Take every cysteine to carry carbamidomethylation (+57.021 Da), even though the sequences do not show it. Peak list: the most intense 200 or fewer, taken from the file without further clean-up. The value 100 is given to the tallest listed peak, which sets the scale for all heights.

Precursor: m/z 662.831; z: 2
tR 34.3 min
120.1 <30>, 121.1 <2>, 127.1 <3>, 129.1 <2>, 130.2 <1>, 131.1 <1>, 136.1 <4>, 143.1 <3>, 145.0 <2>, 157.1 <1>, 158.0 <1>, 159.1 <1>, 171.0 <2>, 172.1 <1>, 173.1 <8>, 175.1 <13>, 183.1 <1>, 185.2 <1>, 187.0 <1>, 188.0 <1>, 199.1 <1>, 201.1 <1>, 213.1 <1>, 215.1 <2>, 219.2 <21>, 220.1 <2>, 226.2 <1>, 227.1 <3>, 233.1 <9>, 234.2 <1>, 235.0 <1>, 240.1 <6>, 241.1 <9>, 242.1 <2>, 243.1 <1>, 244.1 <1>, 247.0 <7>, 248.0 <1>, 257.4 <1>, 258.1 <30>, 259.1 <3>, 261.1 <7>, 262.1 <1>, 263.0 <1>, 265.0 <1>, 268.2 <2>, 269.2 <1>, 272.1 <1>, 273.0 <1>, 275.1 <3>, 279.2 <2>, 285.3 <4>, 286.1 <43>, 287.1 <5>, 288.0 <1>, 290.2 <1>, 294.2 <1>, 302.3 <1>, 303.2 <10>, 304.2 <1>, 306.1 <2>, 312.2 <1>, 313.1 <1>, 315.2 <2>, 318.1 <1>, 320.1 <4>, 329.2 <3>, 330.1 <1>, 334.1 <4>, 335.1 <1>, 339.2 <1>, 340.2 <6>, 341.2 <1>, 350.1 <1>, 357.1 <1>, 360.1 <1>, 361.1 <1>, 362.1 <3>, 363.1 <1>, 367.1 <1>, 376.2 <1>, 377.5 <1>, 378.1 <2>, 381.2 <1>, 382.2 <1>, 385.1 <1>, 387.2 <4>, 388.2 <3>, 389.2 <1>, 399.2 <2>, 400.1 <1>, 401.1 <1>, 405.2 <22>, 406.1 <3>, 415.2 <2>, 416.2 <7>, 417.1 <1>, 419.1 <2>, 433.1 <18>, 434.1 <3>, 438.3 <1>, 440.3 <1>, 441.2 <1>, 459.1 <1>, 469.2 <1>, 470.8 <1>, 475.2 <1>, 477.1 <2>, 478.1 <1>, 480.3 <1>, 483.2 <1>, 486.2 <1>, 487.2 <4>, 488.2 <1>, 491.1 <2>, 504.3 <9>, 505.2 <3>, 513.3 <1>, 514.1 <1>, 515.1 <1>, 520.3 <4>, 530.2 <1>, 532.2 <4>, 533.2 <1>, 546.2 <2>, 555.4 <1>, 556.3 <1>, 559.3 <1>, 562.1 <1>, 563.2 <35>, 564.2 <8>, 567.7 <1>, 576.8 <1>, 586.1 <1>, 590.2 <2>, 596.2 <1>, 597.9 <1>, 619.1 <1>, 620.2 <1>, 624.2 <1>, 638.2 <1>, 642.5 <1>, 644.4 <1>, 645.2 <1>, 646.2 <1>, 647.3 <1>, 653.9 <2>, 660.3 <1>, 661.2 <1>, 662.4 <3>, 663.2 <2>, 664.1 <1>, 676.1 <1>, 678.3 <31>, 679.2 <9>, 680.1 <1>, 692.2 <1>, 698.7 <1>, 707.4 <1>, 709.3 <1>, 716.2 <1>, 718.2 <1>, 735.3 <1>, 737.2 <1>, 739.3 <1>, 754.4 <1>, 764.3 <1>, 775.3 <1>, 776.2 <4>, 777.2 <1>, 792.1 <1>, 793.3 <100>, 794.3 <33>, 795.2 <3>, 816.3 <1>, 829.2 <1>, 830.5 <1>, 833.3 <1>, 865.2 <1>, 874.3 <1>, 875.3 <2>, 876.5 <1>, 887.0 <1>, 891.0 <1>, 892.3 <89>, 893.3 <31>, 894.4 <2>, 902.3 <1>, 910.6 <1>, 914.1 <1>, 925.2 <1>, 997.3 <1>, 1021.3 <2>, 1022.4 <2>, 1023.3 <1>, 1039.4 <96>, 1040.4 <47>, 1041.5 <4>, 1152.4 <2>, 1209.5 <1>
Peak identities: 793.3 [y6+] | 1039.4 [y8+] | 892.3 [y7+] | 1040.4 [y8+ 13C] | 286.1 [b3+] | 563.2 [y4+] | 794.3 [y6+ 13C] | 893.3 [y7+ 13C] | 678.3 [y5+] | 258.1 [a3+] | 120.1 [imm(F)] | 405.2 [a4+] | 433.1 [b4+] | 175.1 [y1+] | 303.2 [y2+] | 679.2 [y5+ 13C] | 504.3 [a5+] | 564.2 [y4+ 13C] | 173.1 [b2+] | 520.3 [y8++] | 532.2 [b5+] | 776.2 [y6-NH3+] | 434.1 [b4+ 13C] | 653.9 [precursor-H2O++] | 415.2 [b4-H2O+] | 546.2 [y4-NH3+] | 777.2 [y6-NH3+ 13C] | 533.2 [b5+ 13C]
Suggested sequence: N[Deamidated]GIFVDDFLQR
Est. probability: 0.99
Formula: C60H89N15O19
Calculated mass: 1323.6459 Da
Matched intensity: 70%
Cleavages seen: 8 of 10
Observed mass: 1323.647 Da
Order not shown by the fragments: N1-G2, F8-L9

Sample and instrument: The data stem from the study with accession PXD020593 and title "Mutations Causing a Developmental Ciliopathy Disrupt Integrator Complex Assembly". The study's record names Drosophila melanogaster and Homo sapiens. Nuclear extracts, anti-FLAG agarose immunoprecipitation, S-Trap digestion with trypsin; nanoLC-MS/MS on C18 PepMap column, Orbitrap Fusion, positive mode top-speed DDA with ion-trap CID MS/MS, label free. Sample details: strain: S2. Protease used: trypsin. The data come from Orbitrap Fusion. Fragment tolerance: 0.5 m/z.